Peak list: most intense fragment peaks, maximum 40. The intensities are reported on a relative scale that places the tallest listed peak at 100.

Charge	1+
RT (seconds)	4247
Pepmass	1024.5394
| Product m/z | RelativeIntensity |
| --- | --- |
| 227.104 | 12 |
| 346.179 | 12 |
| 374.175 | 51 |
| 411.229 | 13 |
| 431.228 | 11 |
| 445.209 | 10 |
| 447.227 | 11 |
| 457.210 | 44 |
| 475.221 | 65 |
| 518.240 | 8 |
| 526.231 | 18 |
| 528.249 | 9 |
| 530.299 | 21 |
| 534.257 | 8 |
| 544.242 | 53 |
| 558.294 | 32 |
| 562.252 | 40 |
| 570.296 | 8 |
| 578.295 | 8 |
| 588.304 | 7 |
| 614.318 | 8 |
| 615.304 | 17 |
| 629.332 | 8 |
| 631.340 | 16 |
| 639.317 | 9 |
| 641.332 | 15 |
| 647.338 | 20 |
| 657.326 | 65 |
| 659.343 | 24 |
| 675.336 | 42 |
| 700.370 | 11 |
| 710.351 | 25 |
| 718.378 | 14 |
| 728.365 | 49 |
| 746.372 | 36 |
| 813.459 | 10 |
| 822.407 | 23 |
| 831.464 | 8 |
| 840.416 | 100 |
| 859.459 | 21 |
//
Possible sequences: {"ALPEFTSIF": "firm, 99%"}
Modifications: none
Mass error: +4.3 ppm
Explained intensity: 60%
Source protein: Krueppel-like factor 5 (KLF5, Q13887)
Location: 185-193
Species: Homo sapiens
Precursor neutral mass: 1023.532 Da
Annotation: 840.416: y7; 475.221: internal PEFT; 374.175: internal PEF; 728.365: b7-H2O; 675.336: internal PEFTSI; 562.252: internal PEFTS; 746.372: b7; 558.294: b5; 659.343: b6; 822.407: y7-H2O; 530.299: a5; 859.459: b8; 631.340: a6; 641.332: b6-H2O; 718.378: a7; 411.229: b4; 831.464: a8; 614.318: y5

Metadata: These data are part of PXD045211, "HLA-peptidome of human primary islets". The sample comes from Homo sapiens. Sample conditions: material: pancreatic islets; clinical group: non-diabetic donor; treatment: none (untreated); extract: HLA class I-bound peptides (W6/32 immunoprecipitation). Enzyme field: none; sample not digested. Source instrument: timsTOF SCP.